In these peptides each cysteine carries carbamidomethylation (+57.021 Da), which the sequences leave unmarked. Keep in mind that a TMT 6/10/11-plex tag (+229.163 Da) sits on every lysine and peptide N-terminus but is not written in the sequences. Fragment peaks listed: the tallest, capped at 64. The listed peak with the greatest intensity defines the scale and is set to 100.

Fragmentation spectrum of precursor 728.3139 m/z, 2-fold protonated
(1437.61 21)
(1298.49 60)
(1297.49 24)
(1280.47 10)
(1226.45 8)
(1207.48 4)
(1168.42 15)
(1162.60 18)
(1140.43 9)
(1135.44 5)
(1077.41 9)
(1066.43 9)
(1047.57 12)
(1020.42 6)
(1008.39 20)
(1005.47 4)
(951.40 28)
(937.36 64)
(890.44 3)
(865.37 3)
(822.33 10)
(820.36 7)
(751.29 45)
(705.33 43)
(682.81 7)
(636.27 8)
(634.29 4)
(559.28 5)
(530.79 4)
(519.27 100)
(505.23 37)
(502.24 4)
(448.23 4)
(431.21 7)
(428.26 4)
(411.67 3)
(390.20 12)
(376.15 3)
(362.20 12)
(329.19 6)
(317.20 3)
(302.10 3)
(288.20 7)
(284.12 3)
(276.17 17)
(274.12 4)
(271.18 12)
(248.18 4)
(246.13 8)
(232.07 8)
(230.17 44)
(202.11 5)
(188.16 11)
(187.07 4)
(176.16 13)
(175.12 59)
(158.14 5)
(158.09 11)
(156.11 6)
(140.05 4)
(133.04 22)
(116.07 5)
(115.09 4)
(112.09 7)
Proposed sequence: CDMDADACIR (confidence 99%)
Mods: only the fixed ones
Precursor mass error: -1.6 ppm
Bonds covered: 9 of 9
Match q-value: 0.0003
Organism: Nematostella vectensis
Peak annotations:
(1437.61 21) ?
(1298.49 60) ?
(1297.49 24) ?
(1280.47 10) ?
(1226.45 8) ?
(1207.48 4) ?
(1168.42 15) b8
(1162.60 18) ?
(1140.43 9) a8
(1135.44 5) ?
(1077.41 9) ?
(1066.43 9) y9
(1047.57 12) ?
(1020.42 6) ?
(1008.39 20) b7
(1005.47 4) ?
(951.40 28) y8
(937.36 64) b6
(890.44 3) ?
(865.37 3) ?
(822.33 10) b5
(820.36 7) y7
(751.29 45) b4
(705.33 43) y6
(682.81 7) ?
(636.27 8) b3
(634.29 4) y5
(559.28 5) ?
(530.79 4) ?
(519.27 100) y4
(505.23 37) b2
(502.24 4) y4-NH3
(448.23 4) y3
(431.21 7) y3-NH3
(428.26 4) ?
(411.67 3) ?
(390.20 12) b1
(376.15 3) ?
(362.20 12) a1
(329.19 6) ?
(317.20 3) ?
(302.10 3) int. DAD
(288.20 7) y2
(284.12 3) ?
(276.17 17) ?
(274.12 4) int. CI
(271.18 12) y2-NH3
(248.18 4) ?
(246.13 8) int. CI-CO
(232.07 8) int. AC
(230.17 44) tag ion
(202.11 5) ?
(188.16 11) ?
(187.07 4) int. DA
(176.16 13) ?
(175.12 59) y1
(158.14 5) ?
(158.09 11) y1-NH3
(156.11 6) ?
(140.05 4) ?
(133.04 22) Imm-C(cam)
(116.07 5) ?
(115.09 4) ?
(112.09 7) Imm-R-NH3

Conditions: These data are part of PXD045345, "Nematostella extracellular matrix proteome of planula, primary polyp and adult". The sample was taken from Nematostella vectensis. Sample conditions: material: decellularized mesoglea (extracellular matrix). Proteolytic enzyme: trypsin. Mass spectrometer used: Q Exactive.